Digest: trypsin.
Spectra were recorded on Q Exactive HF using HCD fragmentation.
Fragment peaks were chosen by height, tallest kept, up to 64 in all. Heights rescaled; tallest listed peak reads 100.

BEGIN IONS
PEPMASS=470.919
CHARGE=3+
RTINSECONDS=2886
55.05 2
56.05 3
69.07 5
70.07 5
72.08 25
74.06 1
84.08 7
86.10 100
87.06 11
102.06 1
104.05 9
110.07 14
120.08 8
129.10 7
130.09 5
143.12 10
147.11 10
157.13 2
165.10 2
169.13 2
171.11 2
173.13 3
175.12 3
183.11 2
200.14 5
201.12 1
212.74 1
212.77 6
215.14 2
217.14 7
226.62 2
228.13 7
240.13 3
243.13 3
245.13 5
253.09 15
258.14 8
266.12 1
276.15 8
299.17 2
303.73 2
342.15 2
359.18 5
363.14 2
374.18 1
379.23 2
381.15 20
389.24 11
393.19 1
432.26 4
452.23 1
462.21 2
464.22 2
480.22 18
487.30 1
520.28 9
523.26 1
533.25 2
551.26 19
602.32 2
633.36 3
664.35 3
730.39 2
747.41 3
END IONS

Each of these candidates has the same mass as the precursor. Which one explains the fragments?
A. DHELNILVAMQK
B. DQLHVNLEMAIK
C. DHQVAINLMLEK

The answer is C. Matched ions (b and y): 3 for A, 2 for B and 12 for C.

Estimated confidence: 99%
What each peak is: {"86.10": "imm. L/I", "72.08": "imm. V", "381.15": "b3", "551.26": "b5", "480.22": "b4", "253.09": "b2", "110.07": "imm. H", "87.06": "imm. N", "389.24": "y3", "143.12": "internal-VA-28", "147.11": "y1", "520.28": "y4", "104.05": "imm. M", "258.14": "y2-18", "276.15": "y2", "129.10": "y1-18", "228.13": "internal-QV", "84.08": "imm. K-17", "217.14": "internal-LM-28", "200.14": "internal-QV-28", "245.13": "internal-LM", "130.09": "y1-17", "359.18": "internal-NLM", "633.36": "y5", "747.41": "y6", "664.35": "b6", "243.13": "internal-LE", "363.14": "b3-18", "215.14": "internal-LE-28", "171.11": "internal-VA", "299.17": "internal-QVA", "533.25": "b5-18", "462.21": "b4-18", "74.06": "y1(2+)", "374.18": "internal-MLE", "102.06": "imm. E", "523.26": "a5", "266.12": "internal-HQ"}